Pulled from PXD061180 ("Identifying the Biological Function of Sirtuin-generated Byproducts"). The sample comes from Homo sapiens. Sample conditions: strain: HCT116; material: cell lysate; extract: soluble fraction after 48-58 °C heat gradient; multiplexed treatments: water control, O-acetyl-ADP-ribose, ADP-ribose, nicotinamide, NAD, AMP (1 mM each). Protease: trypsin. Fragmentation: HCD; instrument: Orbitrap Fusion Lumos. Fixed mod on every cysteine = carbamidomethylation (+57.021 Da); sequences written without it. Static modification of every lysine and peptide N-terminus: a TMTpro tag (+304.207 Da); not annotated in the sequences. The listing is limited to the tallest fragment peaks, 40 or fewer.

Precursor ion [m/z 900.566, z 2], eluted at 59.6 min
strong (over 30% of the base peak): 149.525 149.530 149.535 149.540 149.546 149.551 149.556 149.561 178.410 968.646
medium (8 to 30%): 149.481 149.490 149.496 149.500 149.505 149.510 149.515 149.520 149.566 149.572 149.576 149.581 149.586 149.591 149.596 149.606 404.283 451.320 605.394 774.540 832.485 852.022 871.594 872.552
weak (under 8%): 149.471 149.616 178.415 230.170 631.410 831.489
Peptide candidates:
- VLNSNPPPIIK (secure)
Mods: only the fixed ones
Molecular formula: C71[13C]14H144N16[15N]4O21
Calculated monoisotopic mass: 1799.1166 Da
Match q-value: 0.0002
Taxon: Homo sapiens
Order taken from the database: L2-N3, S4-N5, P8-I10
Explained peaks: 404.283 -> b1 | 451.320 -> y1 | 631.410 -> b3 | 774.540 -> y4 | 832.485 -> b5 | 871.594 -> y5 | 968.646 -> y6